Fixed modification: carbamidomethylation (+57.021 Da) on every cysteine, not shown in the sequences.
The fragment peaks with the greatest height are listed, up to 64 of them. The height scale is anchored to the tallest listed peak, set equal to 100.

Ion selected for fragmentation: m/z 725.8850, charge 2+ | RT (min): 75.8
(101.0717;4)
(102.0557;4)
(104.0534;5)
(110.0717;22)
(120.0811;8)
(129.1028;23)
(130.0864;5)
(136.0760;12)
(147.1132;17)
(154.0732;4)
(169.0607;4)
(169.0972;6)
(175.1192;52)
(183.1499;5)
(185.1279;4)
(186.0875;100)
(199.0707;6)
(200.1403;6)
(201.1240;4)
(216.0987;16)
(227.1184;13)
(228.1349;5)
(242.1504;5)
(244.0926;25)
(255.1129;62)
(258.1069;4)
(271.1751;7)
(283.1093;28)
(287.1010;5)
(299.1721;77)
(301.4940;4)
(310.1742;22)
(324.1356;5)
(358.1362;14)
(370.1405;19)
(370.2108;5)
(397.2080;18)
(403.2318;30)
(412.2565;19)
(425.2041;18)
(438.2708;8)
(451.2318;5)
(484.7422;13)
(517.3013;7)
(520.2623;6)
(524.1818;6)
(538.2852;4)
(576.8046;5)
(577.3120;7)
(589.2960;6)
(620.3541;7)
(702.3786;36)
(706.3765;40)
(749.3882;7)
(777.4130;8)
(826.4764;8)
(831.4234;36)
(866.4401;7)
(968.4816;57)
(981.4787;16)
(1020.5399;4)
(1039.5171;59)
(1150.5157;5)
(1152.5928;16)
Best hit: ANLLAHELADLDR (confidence 99%)
Mods: none
Molecular formula: C62H103N19O21
Matched intensity: 55%
Bonds covered: 9 of 12
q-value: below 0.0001
Protein match: Heat-inducible transcription repressor HrcA (hrcA, A1AXY2)
Protein positions: 245-257
Species: Paracoccus denitrificans
Ions assigned:
(101.0717;4) ?
(102.0557;4) Imm-E
(104.0534;5) ?
(110.0717;22) Imm-H
(120.0811;8) ?
(129.1028;23) ?
(130.0864;5) ?
(136.0760;12) ?
(147.1132;17) ?
(154.0732;4) ?
(169.0607;4) b(2)-NH3
(169.0972;6) ?
(175.1192;52) y(1)
(183.1499;5) ?
(185.1279;4) int(LA)
(186.0875;100) b(2)
(199.0707;6) ?
(200.1403;6) int(NL-CO)
(201.1240;4) ?
(216.0987;16) ?
(227.1184;13) ?
(228.1349;5) int(NL)
(242.1504;5) ?
(244.0926;25) ?
(255.1129;62) ?
(258.1069;4) ?
(271.1751;7) a(3)
(283.1093;28) ?
(287.1010;5) ?
(299.1721;77) b(3)
(301.4940;4) ?
(310.1742;22) ?
(324.1356;5) ?
(358.1362;14) ?
(370.1405;19) ?
(370.2108;5) ?
(397.2080;18) ?
(403.2318;30) y(3)
(412.2565;19) b(4)
(425.2041;18) ?
(438.2708;8) ?
(451.2318;5) int(LAHE)
(484.7422;13) y(8)++
(517.3013;7) ?
(520.2623;6) y(9)++
(524.1818;6) ?
(538.2852;4) ?
(576.8046;5) y(10)++
(577.3120;7) ?
(589.2960;6) y(5)
(620.3541;7) b(6)
(702.3786;36) y(6)
(706.3765;40) ?
(749.3882;7) b(7)
(777.4130;8) ?
(826.4764;8) ?
(831.4234;36) y(7)
(866.4401;7) ?
(968.4816;57) y(8)
(981.4787;16) ?
(1020.5399;4) ?
(1039.5171;59) y(9)
(1150.5157;5) ?
(1152.5928;16) y(10)

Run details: Sample origin: Paracoccus denitrificans PD1222. Sample conditions: strain: PD1222; material: cells; time: mid-exponential phase; extract: SDS lysate, tryptic peptides (SP3). The proteins underwent trypsin digestion. Source instrument: Q Exactive.